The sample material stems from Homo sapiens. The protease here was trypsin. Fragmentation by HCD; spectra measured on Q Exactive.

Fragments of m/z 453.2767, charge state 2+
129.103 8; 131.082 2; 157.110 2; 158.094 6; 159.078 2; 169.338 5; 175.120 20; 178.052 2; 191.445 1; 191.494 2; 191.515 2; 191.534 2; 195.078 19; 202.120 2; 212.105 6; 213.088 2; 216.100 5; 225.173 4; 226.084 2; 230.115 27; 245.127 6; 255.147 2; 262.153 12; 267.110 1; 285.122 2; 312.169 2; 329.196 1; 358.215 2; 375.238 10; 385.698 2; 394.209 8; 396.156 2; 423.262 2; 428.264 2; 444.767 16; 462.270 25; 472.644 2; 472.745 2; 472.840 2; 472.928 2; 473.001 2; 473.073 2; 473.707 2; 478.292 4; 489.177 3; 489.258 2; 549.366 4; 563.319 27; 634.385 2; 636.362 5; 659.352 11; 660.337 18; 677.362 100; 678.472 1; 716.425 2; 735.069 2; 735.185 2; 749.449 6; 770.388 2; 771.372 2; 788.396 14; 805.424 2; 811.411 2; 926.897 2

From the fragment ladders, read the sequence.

For precursor m/z 453.2767 and charge 2+: neutral mass 904.539 Da.

y ions in order from the C-terminus, measured from water plus a proton (19.018):
y1 175.120: +156.102 = R
y3 329.196: +154.076 = tentatively G + P, order unknown
y4 428.264: +99.068 = V
y6 636.362: +208.098 = tentatively A + H, order unknown
y7 749.449: +113.087 = L/I
Final y -> MH+: 156.10 = R

b series, N-terminal residue first, counted from a proton (1.007):
b? 478.292: +477.285 = residues left unassigned
b? 634.385: +156.093 = tentatively R, or G + V, order unknown
What is left from the last b ion to MH+ less water: 253.15 = tentatively P + R, order unknown

From b 634.385, y 329.196 and the neutral mass: 57.03 = G
From b 634.385, y 175.120 and the neutral mass: 97.05 = P

So far the sequence reads RL{208.098}VGPR, with masses in place of the unread parts. Each L may be isoleucine.

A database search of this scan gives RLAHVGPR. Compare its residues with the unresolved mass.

The gap of 208.098 is AH, calculated 208.096.
The whole peptide comes to 904.536 Da, against 904.539 measured.

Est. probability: 0.99
Labelled peaks:
175.120	y1 +R
329.196	y3 +GP
428.264	y4 +V
636.362	y6 +AH
749.449	y7 +L
478.292	b4
634.385	b6 +VG
157.110	y1-H2O
158.094	y1-NH3
255.147	y2-NH3
312.169	y3-NH3
444.767	parent-NH3++
Probably mixed in: TQNTSLSR [z=2] - b2 230.115, y2 262.153, y3 375.238, y4 462.270, y5 563.319, y6 677.362, y7 805.424